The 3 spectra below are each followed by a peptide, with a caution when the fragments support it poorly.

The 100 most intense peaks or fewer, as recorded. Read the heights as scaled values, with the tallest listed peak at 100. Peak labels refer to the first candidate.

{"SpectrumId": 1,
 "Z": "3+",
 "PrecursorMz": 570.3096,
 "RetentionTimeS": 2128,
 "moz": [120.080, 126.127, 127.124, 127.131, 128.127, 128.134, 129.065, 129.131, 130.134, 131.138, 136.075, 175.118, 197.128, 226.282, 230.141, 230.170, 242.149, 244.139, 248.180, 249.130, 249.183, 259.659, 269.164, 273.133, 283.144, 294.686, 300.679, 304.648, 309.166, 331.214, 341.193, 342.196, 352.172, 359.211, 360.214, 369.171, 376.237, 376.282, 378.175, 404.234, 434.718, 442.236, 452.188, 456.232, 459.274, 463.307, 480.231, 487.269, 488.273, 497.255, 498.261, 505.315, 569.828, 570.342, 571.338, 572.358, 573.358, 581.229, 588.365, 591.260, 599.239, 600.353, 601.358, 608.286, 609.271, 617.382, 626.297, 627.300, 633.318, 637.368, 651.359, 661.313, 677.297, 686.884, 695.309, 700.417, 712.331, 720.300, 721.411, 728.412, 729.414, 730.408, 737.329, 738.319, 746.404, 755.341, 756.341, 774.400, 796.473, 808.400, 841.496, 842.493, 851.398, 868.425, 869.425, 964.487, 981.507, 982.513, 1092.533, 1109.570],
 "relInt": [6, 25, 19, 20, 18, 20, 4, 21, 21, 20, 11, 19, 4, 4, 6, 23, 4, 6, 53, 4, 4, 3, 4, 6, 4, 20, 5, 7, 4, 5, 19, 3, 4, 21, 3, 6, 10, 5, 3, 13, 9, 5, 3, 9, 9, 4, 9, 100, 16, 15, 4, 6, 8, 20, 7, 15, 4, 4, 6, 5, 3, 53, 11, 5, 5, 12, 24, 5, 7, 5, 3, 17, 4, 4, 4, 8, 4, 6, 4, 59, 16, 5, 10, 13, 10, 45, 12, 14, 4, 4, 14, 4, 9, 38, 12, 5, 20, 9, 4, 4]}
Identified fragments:
reporter 126.127
reporter 127.124
reporter 127.131
reporter 128.127
reporter 128.134
reporter 129.131
reporter 130.134
reporter 131.138
y1+ 175.118
cleaved tag 230.170
internal QL 242.149
y3++ 249.130
y4-H2O++ 304.648
a1+ 331.214
y2-NH3+ 352.172
b1+ 359.211
b1+ M+1 360.214
y5-H2O++ 369.171
y5++ 378.175
y6++ 434.718
internal EQH[Carbamidomethyl] 452.188
a2+ 459.274
y3-NH3+ 480.231
b2+ 487.269
b2+ M+1 488.273
y3+ 497.255
y3+ M+1 498.261
a3+ 572.358
a3+ M+1 573.358
internal EEQH[Carbamidomethyl] 581.229
b3+ 600.353
b3+ M+1 601.358
y4-H2O+ 608.286
y4-NH3+ 609.271
y4+ 626.297
y4+ M+1 627.300
a4+ 700.417
b4+ 728.412
b4+ M+1 729.414
y5-H2O+ 737.329
y5-NH3+ 738.319
y5+ 755.341
y5+ M+1 756.341
b5+ 841.496
b5+ M+1 842.493
y6-NH3+ 851.398
y6+ 868.425
y6+ M+1 869.425
y7-NH3+ 964.487
y7+ 981.507
y7+ M+1 982.513
y8-NH3+ 1092.533
y8+ 1109.570
Top hit: [TMT6plex]-EQLQLLEEQH[Carbamidomethyl]R
Confidence: medium

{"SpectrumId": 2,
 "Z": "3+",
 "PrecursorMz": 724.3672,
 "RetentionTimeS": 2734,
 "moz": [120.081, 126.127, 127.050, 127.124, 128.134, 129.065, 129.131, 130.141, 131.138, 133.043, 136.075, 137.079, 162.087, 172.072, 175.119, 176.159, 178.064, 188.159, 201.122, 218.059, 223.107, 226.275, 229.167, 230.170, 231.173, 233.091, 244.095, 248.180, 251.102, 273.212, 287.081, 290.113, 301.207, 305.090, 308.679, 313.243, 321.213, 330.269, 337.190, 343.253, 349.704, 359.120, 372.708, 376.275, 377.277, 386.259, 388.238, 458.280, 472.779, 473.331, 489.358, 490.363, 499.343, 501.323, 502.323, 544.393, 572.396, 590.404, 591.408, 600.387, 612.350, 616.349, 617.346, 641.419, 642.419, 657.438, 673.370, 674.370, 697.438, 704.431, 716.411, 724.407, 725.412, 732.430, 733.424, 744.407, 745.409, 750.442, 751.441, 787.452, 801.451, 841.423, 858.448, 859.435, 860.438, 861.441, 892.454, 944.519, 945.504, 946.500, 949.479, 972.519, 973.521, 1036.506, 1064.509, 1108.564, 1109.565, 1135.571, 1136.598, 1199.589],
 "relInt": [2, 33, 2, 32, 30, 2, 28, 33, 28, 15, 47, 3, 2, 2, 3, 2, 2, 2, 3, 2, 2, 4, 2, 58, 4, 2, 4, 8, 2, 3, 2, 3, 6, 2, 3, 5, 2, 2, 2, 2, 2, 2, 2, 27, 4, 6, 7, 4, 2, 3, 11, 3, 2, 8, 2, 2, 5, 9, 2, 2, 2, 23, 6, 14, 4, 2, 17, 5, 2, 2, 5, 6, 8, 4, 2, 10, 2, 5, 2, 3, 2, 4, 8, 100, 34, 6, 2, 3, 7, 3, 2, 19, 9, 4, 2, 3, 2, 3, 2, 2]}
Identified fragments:
reporter 126.127
reporter 127.124
reporter 128.134
reporter 129.131
reporter 130.141
reporter 131.138
imm C(cam) 133.043
imm Y 136.075
imm Y M+1 137.079
cleaved tag 230.170
cleaved tag M+1 231.173
a1+ 273.212
internal SGC[Carbamidomethyl]-H2O 287.081
b1+ 301.207
internal SGC[Carbamidomethyl] 305.090
y1+ 376.275
y1+ M+1 377.277
b2+ 388.238
a3+ 473.331
y2+ 489.358
y2+ M+1 490.363
b3+ 501.323
b3+ M+1 502.323
y3-H2O+ 572.396
y3+ 590.404
y3+ M+1 591.408
y4-H2O+ 732.430
y4+ 750.442
y4+ M+1 751.441
b7+ 841.423
y5-H2O+ 892.454
y6-H2O+ 949.479
y7-H2O+ 1036.506
Top hit: [TMT6plex]-ASLN[Ammonia-loss]GADIYSGC[Carbamidomethyl]C[Carbamidomethyl]TLK[TMT6plex]
Confidence: medium

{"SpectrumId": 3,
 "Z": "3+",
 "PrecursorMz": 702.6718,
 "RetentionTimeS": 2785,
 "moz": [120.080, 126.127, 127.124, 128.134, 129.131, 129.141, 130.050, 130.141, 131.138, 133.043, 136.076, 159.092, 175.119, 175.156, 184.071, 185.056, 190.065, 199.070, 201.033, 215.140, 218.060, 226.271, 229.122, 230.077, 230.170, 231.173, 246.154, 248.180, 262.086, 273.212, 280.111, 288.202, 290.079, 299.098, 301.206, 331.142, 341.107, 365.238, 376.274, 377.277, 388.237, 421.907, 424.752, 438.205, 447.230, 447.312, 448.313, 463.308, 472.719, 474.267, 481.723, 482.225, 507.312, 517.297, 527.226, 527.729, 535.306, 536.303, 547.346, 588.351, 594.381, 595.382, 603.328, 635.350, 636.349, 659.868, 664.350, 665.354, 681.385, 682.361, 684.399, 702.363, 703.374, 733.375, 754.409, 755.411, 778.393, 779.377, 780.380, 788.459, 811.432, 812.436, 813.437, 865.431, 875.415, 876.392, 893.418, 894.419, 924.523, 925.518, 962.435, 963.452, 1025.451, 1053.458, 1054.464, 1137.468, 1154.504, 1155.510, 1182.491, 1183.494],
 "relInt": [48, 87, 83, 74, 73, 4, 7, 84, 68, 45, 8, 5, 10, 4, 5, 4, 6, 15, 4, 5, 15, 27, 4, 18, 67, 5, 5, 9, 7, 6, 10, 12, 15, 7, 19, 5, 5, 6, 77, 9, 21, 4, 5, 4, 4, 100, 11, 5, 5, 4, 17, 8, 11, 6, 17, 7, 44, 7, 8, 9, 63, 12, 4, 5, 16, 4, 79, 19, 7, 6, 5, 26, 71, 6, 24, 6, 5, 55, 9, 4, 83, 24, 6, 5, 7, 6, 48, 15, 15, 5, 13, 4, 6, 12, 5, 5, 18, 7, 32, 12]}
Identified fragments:
imm F 120.080
reporter 126.127
reporter 127.124
reporter 128.134
reporter 129.131
reporter 129.141
reporter 130.141
reporter 131.138
imm C(cam) 133.043
internal GC[Carbamidomethyl]-CO 190.065
internal GC[Carbamidomethyl] 218.060
internal N[Deamidated]N 230.077
cleaved tag 230.170
cleaved tag M+1 231.173
internal C[Carbamidomethyl]E-CO 262.086
a1+ 273.212
internal C[Carbamidomethyl]E 290.079
b1+ 301.206
internal IGC[Carbamidomethyl] 331.142
y1+ 376.274
y1+ M+1 377.277
b2+ 388.237
y2+ 447.312
y2+ M+1 448.313
a3+ 507.312
b3-H2O+ 517.297
b3+ 535.306
y3+ 594.381
y3+ M+1 595.382
a4+ 636.349
b4+ 664.350
b4+ M+1 665.354
y4+ 754.409
y4+ M+1 755.411
b5+ 779.377
b5+ M+1 780.380
y5+ 811.432
y5+ M+1 812.436
y5+ M+2 813.437
b6-H2O+ 875.415
b6-NH3+ 876.392
b6+ 893.418
b6+ M+1 894.419
y6+ 924.523
a7+ 1025.451
b7+ 1053.458
b7+ M+1 1054.464
a8+ 1154.504
a8+ M+1 1155.510
b8+ 1182.491
b8+ M+1 1183.494
Top hit: [TMT6plex]-ASFEN[Deamidated]NC[Carbamidomethyl]EIGC[Carbamidomethyl]FAK[TMT6plex]
Confidence: fairly high
Alternative assignments: [TMT6plex]-ASFENN[Deamidated]C[Carbamidomethyl]EIGC[Carbamidomethyl]FAK[TMT6plex], very low
Positional isomers that this scan does not fully resolve.
Molecular formula: C85[13C]8H142N20[15N]2O29S2 | Monoisotopic mass: 2104.9964 Da | Share of listed intensity explained: 79% | Bonds covered: 13 of 13 | Taxon: Homo sapiens

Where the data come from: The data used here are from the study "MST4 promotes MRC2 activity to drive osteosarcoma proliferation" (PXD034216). The analysed material came from Homo sapiens. Experimental condition: strain: SaOS-2; material: osteosarcoma cells; tmt mix: MST4 overexpression and empty vector control, three replicates each. The digesting enzyme was trypsin. The peptide ions were fragmented by HCD; the mass spectrometer was Orbitrap Fusion.